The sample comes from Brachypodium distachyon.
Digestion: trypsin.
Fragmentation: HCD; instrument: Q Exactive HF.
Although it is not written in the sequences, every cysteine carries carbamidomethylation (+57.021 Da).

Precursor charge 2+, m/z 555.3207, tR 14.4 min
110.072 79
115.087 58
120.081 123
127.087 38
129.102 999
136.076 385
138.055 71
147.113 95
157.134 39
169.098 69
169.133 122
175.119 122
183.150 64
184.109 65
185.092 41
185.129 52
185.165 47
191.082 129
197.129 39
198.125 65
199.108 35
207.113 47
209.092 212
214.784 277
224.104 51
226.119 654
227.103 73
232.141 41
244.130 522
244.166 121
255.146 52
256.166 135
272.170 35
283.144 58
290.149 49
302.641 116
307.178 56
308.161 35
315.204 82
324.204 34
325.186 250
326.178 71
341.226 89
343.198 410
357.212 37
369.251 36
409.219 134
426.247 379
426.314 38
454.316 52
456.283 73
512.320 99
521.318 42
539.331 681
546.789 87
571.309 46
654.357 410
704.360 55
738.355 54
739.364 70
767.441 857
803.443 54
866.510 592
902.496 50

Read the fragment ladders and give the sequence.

The precursor m/z of 555.3207 at charge 2+ translates to a neutral mass of 1108.627 Da.

y ions: C-terminus first, starting mass water plus a proton (19.018):
y1 175.119: +156.101 = R
y2 272.170: +97.051 = P
y4 426.247: +154.077 = a gap that could be G + P
y5 539.331: +113.084 = L/I
y6 654.357: +115.026 = D
y7 767.441: +113.084 = L/I
y8 866.510: +99.069 = V
The whole peptide (MH+) lies 243.12 above the last y ion, matching a gap that could be D + K, or R + S

b series, read from the N-terminus, beginning at a proton (1.007):
b2 244.130: +243.123 = a gap that could be D + K, or R + S
b3 343.198: +99.068 = V
b4 456.283: +113.085 = L/I
b5 571.309: +115.026 = D

From these steps alone: <gap 243.123>VLDL<gap 154.077>PR. L stands for leucine or isoleucine, which have the same mass.

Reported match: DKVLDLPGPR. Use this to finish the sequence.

DK weighs 243.122, for the gap of 243.123.
PG weighs 154.074, for the gap of 154.077.
Its calculated mass is 1108.624 Da, and the precursor gives 1108.627.

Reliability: confident
Marked peaks: 175.119 y1 | 272.170 y2 | 426.247 y4 | 539.331 y5 | 654.357 y6 | 767.441 y7 | 866.510 y8 | 244.130 b2 | 343.198 b3 | 456.283 b4 | 571.309 b5 | 255.146 y2-NH3 | 409.219 y4-NH3 | 226.119 b2-H2O | 227.103 b2-NH3 | 325.186 b3-H2O | 315.204 a3